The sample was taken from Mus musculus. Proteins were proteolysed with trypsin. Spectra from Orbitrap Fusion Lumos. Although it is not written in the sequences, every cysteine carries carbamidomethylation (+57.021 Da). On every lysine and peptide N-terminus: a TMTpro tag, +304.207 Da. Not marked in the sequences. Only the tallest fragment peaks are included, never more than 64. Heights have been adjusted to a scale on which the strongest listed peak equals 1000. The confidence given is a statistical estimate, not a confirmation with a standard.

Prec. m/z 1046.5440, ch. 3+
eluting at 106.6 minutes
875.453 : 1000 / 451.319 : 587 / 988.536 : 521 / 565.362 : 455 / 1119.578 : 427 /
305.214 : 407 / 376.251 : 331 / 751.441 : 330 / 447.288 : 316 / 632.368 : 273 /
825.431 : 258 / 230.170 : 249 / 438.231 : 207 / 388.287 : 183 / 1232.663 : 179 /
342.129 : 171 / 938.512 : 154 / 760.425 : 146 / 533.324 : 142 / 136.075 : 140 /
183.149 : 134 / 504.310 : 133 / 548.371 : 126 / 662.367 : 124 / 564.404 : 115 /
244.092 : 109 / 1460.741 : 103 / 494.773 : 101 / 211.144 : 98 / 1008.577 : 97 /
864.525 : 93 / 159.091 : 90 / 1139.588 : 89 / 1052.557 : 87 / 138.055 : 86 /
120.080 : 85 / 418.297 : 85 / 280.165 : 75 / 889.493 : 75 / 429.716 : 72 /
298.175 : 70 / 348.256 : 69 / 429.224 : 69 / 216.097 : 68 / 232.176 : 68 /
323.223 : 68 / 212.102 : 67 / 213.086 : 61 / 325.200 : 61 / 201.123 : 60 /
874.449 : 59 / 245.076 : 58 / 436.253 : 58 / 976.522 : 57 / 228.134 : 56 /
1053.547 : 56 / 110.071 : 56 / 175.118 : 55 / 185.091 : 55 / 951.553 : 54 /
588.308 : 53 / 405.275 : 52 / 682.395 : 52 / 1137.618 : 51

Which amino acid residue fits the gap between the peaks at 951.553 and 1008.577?
The difference is 57.024, which corresponds to glycine (G), residue mass 57.021.

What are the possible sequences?
- AAGQQDLMINNPLSQDEGSLWNK (confidence 99%)

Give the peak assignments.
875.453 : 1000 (b6) / 451.319 : 587 (y1) / 988.536 : 521 (b7) / 565.362 : 455 (y2) / 1119.578 : 427 (b8) /
305.214 : 407 (intact tag) / 376.251 : 331 (b1) / 751.441 : 330 (y3) / 447.288 : 316 (b2) / 632.368 : 273 (b4) /
825.431 : 258 (n/a) / 230.170 : 249 (n/a) / 438.231 : 207 (n/a) / 388.287 : 183 (n/a) / 1232.663 : 179 (b9) /
342.129 : 171 (n/a) / 938.512 : 154 (n/a) / 760.425 : 146 (b5) / 533.324 : 142 (n/a) / 136.075 : 140 (n/a) /
183.149 : 134 (PL-CO internal) / 504.310 : 133 (b3) / 548.371 : 126 (n/a) / 662.367 : 124 (n/a) / 564.404 : 115 (n/a) /
244.092 : 109 (QD internal) / 1460.741 : 103 (b11) / 494.773 : 101 (n/a) / 211.144 : 98 (PL internal) / 1008.577 : 97 (y6) /
864.525 : 93 (y4) / 159.091 : 90 (Imm-W) / 1139.588 : 89 (n/a) / 1052.557 : 87 (n/a) / 138.055 : 86 (n/a) /
120.080 : 85 (n/a) / 418.297 : 85 (n/a) / 280.165 : 75 (PLS-H2O internal) / 889.493 : 75 (n/a) / 429.716 : 72 (n/a) /
298.175 : 70 (PLS internal) / 348.256 : 69 (a1) / 429.224 : 69 (n/a) / 216.097 : 68 (SQ internal) / 232.176 : 68 (n/a) /
323.223 : 68 (n/a) / 212.102 : 67 (NP internal) / 213.086 : 61 (n/a) / 325.200 : 61 (n/a) / 201.123 : 60 (LS internal) /
874.449 : 59 (n/a) / 245.076 : 58 (DE internal) / 436.253 : 58 (n/a) / 976.522 : 57 (n/a) / 228.134 : 56 (IN internal) /
1053.547 : 56 (n/a) / 110.071 : 56 (n/a) / 175.118 : 55 (n/a) / 185.091 : 55 (n/a) / 951.553 : 54 (y5) /
588.308 : 53 (n/a) / 405.275 : 52 (n/a) / 682.395 : 52 (n/a) / 1137.618 : 51 (y7)

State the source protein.
TBC1 domain family member 5 (Tbc1d5, Q80XQ2), residues 130 to 152; the same sequence is also encoded elsewhere (other genes: 1).

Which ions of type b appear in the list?
b1, b2, b3, b4, b5, b6, b7, b8, b9 and b11.

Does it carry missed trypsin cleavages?
Zero missed sites.

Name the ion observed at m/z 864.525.
The peak at m/z 864.525 is the ion y4, which here means the last 4 residues (LWNK), charge 1+.